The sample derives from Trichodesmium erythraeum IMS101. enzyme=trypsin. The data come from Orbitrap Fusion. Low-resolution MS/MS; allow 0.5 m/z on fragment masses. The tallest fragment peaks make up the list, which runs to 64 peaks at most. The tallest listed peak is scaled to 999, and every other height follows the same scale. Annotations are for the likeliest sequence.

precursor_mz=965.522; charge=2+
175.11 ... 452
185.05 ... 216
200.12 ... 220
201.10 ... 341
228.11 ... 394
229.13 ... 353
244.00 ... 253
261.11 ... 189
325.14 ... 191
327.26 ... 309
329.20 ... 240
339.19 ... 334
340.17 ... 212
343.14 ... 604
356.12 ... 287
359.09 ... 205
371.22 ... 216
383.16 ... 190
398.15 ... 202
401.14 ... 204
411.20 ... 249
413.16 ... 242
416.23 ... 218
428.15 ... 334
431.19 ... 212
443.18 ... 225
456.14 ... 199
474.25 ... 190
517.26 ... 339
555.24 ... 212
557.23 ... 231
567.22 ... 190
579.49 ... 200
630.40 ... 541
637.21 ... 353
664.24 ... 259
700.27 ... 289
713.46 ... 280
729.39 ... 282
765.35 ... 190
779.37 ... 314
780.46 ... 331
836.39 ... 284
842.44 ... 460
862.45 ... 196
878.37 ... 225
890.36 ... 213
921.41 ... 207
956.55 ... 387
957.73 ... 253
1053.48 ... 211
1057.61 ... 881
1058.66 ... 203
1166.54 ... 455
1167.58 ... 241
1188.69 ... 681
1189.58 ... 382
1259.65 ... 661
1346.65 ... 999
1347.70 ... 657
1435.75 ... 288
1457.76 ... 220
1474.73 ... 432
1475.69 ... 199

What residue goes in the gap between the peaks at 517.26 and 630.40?
The spacing of 113.14 matches leucine or isoleucine (L/I), whose residue mass is 113.08.

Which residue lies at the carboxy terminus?
R, arginine.

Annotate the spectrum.
175.11 y1 | 201.10 a2 | 325.14 b3-H2O | 343.14 b3 | 398.15 y3-H2O | 416.23 y3 | 456.14 b4 | 517.26 y4 | 567.22 b5-NH3 | 630.40 y5 | 729.39 y6 | 842.44 y7 | 1057.61 y9 | 1058.66 y9 13C | 1188.69 y10 | 1189.58 y10 13C | 1259.65 y11 | 1346.65 y12 | 1347.70 y12 13C | 1457.76 y13-NH3 | 1474.73 y13 | 1475.69 y13 13C

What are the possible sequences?
1. VENLQSAMTNLVLTQIR - near certain, 99%

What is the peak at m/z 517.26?
Peak m/z 517.26 -> y4: the last 4 residues (TQIR), charge 1+.

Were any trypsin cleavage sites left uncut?
No site was missed.

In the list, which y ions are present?
y1, y3, y4, y5, y6, y7, y9, y10, y11, y12 and y13.

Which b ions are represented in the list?
b3 and b4.